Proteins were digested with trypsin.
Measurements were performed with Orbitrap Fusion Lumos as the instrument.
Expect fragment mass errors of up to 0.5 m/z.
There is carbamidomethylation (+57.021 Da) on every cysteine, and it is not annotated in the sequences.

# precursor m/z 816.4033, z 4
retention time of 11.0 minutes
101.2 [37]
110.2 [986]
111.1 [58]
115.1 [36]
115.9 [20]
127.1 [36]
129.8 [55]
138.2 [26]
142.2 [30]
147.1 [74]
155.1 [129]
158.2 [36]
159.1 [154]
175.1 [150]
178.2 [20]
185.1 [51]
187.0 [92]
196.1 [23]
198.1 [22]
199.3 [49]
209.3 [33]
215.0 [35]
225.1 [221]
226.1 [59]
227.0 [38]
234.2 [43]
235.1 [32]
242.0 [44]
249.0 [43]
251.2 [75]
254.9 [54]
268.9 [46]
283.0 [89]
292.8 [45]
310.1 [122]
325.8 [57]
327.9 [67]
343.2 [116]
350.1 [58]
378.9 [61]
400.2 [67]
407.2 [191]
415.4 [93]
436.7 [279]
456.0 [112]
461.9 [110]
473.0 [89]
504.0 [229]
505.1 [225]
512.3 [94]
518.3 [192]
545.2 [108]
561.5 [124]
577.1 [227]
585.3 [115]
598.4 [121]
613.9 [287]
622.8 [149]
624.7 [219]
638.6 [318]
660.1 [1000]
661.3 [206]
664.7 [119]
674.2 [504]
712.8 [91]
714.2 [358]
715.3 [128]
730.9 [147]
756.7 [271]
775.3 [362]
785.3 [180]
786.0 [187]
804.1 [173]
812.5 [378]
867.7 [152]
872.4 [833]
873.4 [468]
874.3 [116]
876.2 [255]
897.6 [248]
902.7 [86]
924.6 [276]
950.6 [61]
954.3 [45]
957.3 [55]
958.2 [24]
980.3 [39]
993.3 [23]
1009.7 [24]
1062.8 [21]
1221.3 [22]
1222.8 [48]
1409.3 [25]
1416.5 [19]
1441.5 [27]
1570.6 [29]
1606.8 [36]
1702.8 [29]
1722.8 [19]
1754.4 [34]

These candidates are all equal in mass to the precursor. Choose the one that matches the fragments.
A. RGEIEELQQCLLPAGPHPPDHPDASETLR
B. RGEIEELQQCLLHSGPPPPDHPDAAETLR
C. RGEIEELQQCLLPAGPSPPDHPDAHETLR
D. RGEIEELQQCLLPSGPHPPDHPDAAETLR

Which one? B, RGEIEELQQCLLHSGPPPPDHPDAAETLR.

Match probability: 99%
Peaks accounted for: 175.1 = y1, 518.3 = y4, 660.1 = y6, 775.3 = y7, 872.4 = y8, 436.7 = y8++, 1221.3 = y11, 756.7 = y14++, 785.3 = y15++, 897.6 = y17++, 674.2 = y19+++, 343.2 = b3, 456.0 = b4, 585.3 = b5, 714.2 = b6, 622.8 = b10++, 1606.8 = b13, 804.1 = b13++, 876.2 = b15++, 924.6 = b16++, 196.1 = b2-H2O, 110.2 = imm H, 715.3 = b6 isotope, 873.4 = y8 isotope